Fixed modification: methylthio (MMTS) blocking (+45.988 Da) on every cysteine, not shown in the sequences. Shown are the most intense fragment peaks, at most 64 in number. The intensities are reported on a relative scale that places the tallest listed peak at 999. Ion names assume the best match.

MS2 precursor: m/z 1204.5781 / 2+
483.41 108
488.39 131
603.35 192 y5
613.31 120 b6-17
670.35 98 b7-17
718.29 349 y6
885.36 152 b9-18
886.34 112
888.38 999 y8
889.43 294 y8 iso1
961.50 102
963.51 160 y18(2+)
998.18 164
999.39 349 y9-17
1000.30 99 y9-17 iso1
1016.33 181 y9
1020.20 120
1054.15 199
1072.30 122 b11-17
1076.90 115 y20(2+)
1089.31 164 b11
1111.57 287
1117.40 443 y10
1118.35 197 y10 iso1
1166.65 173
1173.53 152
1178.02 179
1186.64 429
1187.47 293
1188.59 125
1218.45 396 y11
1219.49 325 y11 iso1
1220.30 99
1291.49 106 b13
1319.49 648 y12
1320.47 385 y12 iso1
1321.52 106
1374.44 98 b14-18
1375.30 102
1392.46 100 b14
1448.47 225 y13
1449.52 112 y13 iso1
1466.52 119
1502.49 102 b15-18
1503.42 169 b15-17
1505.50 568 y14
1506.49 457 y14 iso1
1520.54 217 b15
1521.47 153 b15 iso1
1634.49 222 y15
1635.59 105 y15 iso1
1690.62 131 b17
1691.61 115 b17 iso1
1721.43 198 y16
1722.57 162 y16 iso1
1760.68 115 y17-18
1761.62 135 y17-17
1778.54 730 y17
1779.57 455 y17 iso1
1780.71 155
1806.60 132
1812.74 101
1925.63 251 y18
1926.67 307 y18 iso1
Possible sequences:
1) GVVNLFGSEGETTTQGLDDLAER: high
PTMs: none
Elemental formula: C101H162N28O40
Monoisotopic mass: 2407.1503 Da
Precursor error: -3.6 ppm
Backbone bonds with an ion: 14 of 22
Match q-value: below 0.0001
Residues whose order the peaks leave open: G1-V3, N4-L5, G16-L17, D19-R23

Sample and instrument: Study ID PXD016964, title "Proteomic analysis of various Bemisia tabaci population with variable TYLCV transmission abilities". Species of origin: Bemisia tabaci. Sample details: material: whole adult insects; medium: cotton seedlings. The digesting enzyme was trypsin. Data were collected on LTQ Orbitrap Velos. The fragment scans are low resolution (about ±0.5 m/z).